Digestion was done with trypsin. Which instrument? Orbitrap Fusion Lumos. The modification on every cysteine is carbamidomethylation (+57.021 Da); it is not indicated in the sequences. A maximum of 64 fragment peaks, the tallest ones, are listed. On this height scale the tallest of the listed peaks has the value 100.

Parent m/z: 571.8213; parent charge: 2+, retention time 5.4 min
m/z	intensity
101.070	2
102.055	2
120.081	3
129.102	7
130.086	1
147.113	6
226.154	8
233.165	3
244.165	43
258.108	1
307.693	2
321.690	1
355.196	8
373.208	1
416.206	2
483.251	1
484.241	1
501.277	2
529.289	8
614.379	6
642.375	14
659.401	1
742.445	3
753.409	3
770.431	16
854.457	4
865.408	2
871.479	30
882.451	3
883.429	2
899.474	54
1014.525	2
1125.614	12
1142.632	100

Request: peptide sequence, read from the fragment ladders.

The precursor, m/z 571.8213 with charge state 2+, has neutral mass 1141.628 Da.

We read the y series from the C-terminus, starting from water plus a proton (19.018):
y1 147.113: +128.095 = K
y2 244.165: +97.052 = P
y3 373.208: +129.043 = E
MH+ minus the last y ion: 769.43 = an unread stretch

b ions: N-terminus first, starting mass one proton (1.007):
b? 416.206: +415.199 = an unread stretch
b? 529.289: +113.083 = L/I
b? 642.375: +113.086 = L/I
b? 770.431: +128.056 = Q
b? 899.474: +129.043 = E
Delta (MH+ - H2O - last b): 225.15 = a gap, perhaps K + P

Reading, N- to C-terminus: (415.199 Da)LLQEPK (unresolved stretches are given as masses). Leu and Ile weigh the same, so both are written L.

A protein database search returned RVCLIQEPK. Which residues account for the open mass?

RVC[Carbamidomethyl] weighs 415.200, for the gap of 415.199.
Peptide mass: 1141.628 Da (calculated).

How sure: very high
Peak labels: 147.113 is y1 | 244.165 is y2 | 373.208 is y3 | 416.206 is b3 | 529.289 is b4 | 642.375 is b5 | 321.690 is b5^2 | 770.431 is b6 | 899.474 is b7 | 129.102 is y1-H2O | 130.086 is y1-NH3 | 226.154 is y2-H2O | 355.196 is y3-H2O | 483.251 is y4-H2O | 484.241 is y4-NH3 | 753.409 is b6-NH3 | 882.451 is b7-NH3 | 614.379 is a5 | 871.479 is a7 | 1142.632 is precursor | 258.108 is int. QE | 101.070 is immonium Q | 102.055 is immonium E